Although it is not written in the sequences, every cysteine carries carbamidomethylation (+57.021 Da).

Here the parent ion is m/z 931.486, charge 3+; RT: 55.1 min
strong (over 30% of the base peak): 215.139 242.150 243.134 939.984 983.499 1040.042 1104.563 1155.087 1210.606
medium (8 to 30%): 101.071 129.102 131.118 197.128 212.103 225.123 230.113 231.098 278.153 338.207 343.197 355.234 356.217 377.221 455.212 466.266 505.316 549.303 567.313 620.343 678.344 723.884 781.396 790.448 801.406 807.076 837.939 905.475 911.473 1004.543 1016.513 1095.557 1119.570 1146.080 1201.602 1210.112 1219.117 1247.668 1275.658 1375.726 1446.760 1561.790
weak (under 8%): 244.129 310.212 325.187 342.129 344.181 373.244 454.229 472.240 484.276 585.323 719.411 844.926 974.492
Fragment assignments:
243.134  b2
1155.087  y21^2
215.139  a2
983.499  y18^2
1040.042  y19^2
939.984  y17^2
242.150  LQ internal
1104.563  y20^2
1210.606  y22-NH3^2
790.448  y7
505.316  y4
1119.570  y10
338.207  b3-H2O
225.123  b2-H2O
1219.117  y22^2
129.102  y1-H2O
905.475  y8
377.221  y3
356.217  b3
1446.760  y13
278.153  y2
620.343  y5
1247.668  y11
1275.658  y23^2
1004.543  y9
101.071  Q immonium
837.939  y15^2
567.313  b5-H2O
723.884  y13^2
1561.790  y14
355.234  LLQ internal
1210.112  y22-H2O^2
1146.080  y21-H2O^2
343.197  LQT internal
781.396  y14^2
1095.557  y20-H2O^2
911.473  y16^2
230.113  QT internal
231.098  TE internal
212.103  QT-H2O internal
1375.726  y12
466.266  b4-H2O
325.187  LQT-H2O internal
484.276  b4
244.129  KD internal
472.240  LQTE internal
974.492  y18-H2O^2
719.411  y6
585.323  b5
344.181  TEL internal
Matches: {"ELLQTELSGFLDAQKDVDAVDKVMK": 0.99}
Formula: C122H202N30O42S | Calculated monoisotopic mass: 2791.4314 Da | Explained intensity: 89% | Bond coverage: 22 of 24 | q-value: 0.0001 | From protein: Protein S100-A1 (S100A1, P23297) | Protein's organism: Homo sapiens | Stretches of unproven order: E1-L2, M24-K25

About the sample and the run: The sample comes from Homo sapiens. The sample: material: right atrium biopsy; clinical group: mitral valve regurgitation; fraction: 8. Proteolysis: trypsin. Note that the data were acquired on Q Exactive with HCD fragmentation.